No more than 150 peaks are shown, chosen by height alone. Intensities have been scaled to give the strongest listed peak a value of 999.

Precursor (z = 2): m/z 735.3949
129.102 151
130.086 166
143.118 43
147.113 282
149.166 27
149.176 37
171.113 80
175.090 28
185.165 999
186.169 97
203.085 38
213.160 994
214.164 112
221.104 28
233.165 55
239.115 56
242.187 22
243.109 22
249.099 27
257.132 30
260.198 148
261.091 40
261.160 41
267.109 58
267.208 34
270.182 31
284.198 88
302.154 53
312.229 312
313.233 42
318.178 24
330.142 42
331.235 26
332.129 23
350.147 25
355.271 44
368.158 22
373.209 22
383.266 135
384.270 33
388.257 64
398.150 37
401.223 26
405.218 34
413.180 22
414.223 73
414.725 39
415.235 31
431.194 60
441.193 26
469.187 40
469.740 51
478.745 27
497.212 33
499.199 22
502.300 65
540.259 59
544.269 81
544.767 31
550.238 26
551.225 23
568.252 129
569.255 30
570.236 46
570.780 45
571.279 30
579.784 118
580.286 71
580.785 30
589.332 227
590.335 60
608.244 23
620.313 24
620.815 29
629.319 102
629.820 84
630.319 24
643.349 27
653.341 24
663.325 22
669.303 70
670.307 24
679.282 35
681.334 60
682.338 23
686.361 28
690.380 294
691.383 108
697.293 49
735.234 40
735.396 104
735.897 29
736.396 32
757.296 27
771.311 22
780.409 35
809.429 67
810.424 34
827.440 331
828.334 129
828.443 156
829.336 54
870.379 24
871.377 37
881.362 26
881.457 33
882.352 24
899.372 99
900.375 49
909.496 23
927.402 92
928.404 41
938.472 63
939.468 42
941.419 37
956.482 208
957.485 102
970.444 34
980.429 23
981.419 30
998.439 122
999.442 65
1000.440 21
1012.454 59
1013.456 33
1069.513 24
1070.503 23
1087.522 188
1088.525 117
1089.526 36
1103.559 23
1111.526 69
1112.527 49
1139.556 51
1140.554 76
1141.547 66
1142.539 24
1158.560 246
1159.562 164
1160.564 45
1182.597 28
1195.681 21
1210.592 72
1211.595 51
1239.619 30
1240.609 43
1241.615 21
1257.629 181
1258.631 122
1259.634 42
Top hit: VIVAMEHTSNGAIK (99%)
Modifications: none
Share of listed intensity explained: 78%
Organism: Fusobacterium nucleatum
Observed mass: 1468.775 Da
Fragment ions: y1-H2O 129.102 | y1-NH3 130.086 | int. VA-CO 143.118 | y1 147.113 | int. VA 171.113 | int. AM-CO 175.090 | a2 185.165 | a2 M+1 186.169 | int. AM 203.085 | b2 213.160 | b2 M+1 214.164 | int. HT-H2O 221.104 | int. HT 239.115 | y2-H2O 242.187 | int. NGA 243.109 | int. EH-H2O 249.099 | y2 260.198 | int. ME 261.091 | int. EH 267.109 | int. IVA 284.198 | int. VAM 302.154 | b3 312.229 | b3 M+1 313.233 | int. SNGA 330.142 | y3 331.235 | int. AME 332.129 | int. EHT-H2O 350.147 | a4 355.271 | int. EHT 368.158 | b4 383.266 | b4 M+1 384.270 | y4 388.257 | int. MEH 398.150 | y8-H2O^2 405.218 | y8^2 414.223 | y8^2 M+1 414.725 | int. VAME 431.194 | int. AMEH 469.187 | y9-H2O^2 469.740 | y9^2 478.745 | int. MEHT 499.199 | y5 502.300 | y10^2 544.269 | y10^2 M+1 544.767 | y11-H2O^2 570.780 | y11-H2O^2 M+1 571.279 | y11^2 579.784 | y11^2 M+1 580.286 | y11^2 M+2 580.785 | y6 589.332 | y6 M+1 590.335 | y12-H2O^2 620.313 | y12-H2O^2 M+1 620.815 | y12^2 629.319 | y12^2 M+1 629.820 | y12^2 M+2 630.319 | b6 643.349 | b13-H2O^2 653.341 | y7 690.380 | y7 M+1 691.383 | p^2 735.396 | p^2 M+1 735.897 | p^2 M+2 736.396 | b7 780.409 | y8-H2O 809.429 | y8 827.440 | y8 M+1 828.443 | b8 881.457 | y9-H2O 938.472 | y9-H2O M+1 939.468 | y9 956.482 | y9 M+1 957.485 | y10-H2O 1069.513 | y10-NH3 1070.503 | y10 1087.522 | y10 M+1 1088.525 | y10 M+2 1089.526 | b11 1139.556 | y11-H2O 1140.554 | y11 1158.560 | y11 M+1 1159.562 | y11 M+2 1160.564 | a12 1182.597 | b12 1210.592 | b12 M+1 1211.595 | y12-H2O 1239.619 | y12-NH3 1240.609 | y12-NH3 M+1 1241.615 | y12 1257.629 | y12 M+1 1258.631 | y12 M+2 1259.634

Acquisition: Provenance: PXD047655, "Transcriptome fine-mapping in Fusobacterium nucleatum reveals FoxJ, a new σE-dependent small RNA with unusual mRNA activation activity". The sample was prepared from Fusobacterium nucleatum subsp. nucleatum ATCC 23726. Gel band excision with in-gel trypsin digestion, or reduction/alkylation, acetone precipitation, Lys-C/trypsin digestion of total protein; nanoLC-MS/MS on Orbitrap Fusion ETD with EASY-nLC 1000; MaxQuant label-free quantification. Sample conditions: strain: ATCC 23726; material: cells; genome: NZ_CP028109.1. The protease here was trypsin. MS instrument: Orbitrap Fusion | fragmentation: HCD.